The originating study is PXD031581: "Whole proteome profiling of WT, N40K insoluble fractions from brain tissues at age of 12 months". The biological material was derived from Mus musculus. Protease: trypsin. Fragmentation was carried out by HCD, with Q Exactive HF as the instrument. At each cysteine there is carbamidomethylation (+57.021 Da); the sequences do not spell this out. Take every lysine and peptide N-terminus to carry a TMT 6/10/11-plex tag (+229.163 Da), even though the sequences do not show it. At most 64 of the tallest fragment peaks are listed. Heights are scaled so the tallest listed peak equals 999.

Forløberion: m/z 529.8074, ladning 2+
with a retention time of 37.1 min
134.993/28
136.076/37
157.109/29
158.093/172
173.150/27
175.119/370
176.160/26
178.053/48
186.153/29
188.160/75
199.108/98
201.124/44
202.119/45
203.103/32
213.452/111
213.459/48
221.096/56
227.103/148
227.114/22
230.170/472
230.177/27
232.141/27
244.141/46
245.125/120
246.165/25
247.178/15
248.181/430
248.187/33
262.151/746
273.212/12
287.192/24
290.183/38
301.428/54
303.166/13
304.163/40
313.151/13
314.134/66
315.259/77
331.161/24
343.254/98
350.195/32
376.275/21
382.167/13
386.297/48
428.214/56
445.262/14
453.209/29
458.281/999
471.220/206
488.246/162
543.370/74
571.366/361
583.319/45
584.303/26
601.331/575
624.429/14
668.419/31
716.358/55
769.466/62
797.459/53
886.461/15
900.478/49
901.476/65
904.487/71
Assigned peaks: 175.119: y_1, 262.151: y_2, 488.246: y_4, 601.331: y_5, 716.358: y_6, 343.254: b_1, 458.281: b_2, 571.366: b_3, 668.419: b_4, 797.459: b_5, 157.109: y_1-18, 158.093: y_1-17, 244.141: y_2-18, 245.125: y_2-17, 471.220: y_4-17, 583.319: y_5-18, 584.303: y_5-17, 315.259: a_1, 543.370: a_3, 769.466: a_5, 199.108: int PE-28, 227.103: int PE, 314.134: int PES, 230.170: whole tag
Candidate peptides:
1. LDIPESR [0.99]
Modifications: only the fixed ones; Precursor error: +3.0 ppm; Backbone bonds with an ion: 6 of 6; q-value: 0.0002; Neutral mass: 1057.600 Da